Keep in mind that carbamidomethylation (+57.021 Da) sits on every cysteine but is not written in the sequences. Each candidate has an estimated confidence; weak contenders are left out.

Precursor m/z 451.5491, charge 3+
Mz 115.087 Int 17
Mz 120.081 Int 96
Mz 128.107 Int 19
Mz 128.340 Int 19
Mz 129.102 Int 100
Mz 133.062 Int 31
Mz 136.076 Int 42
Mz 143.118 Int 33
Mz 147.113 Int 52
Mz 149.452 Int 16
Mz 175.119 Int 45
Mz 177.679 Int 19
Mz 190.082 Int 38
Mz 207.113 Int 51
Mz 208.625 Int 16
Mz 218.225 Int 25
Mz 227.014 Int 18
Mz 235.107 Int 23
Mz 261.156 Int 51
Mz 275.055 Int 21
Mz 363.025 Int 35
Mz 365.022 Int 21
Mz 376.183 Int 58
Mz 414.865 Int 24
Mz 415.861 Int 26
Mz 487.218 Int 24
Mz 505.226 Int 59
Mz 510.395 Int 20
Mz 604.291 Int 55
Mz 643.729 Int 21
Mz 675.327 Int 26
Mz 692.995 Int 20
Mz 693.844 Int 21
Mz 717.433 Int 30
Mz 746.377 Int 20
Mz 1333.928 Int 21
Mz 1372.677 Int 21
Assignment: SFSDGLAAVEN(deam)GGK (prob. 99%)
Mods: deamidation on N11
Chemical formula: C57H89N15O23
Calculated monoisotopic mass: 1351.6256 Da
Precursor mass error: -0.1 ppm
Bonds covered: 8 of 13
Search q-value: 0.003
From protein: WG containing repeat-containing protein (SAMN05444388_101841, A0A1M5HFM2)
Taxon: Flavobacterium johnsoniae
Peak identities: 120.081 [imm F], 129.102 [y1-H2O], 147.113 [y1], 207.113 [a2], 235.107 [b2], 261.156 [y3], 376.183 [y4], 487.218 [y5-H2O], 505.226 [y5], 604.291 [y6], 675.327 [y7], 746.377 [y8]

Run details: The sample was sourced from Flavobacterium johnsoniae. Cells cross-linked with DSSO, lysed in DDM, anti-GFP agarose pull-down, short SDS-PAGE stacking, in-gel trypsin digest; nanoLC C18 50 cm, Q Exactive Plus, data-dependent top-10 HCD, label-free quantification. Sample details: strain: CJ1827 (streptomycin-resistant derivative of ATCC 17061); material: cell lysate; medium: Casitone Yeast Extract (CYE); extract: anti-GFP co-immunoprecipitation after DSSO cross-linking. For digestion, trypsin was used. Mass spectrometer used: Q Exactive Plus. Note that fragments of known charge are reported as if singly charged.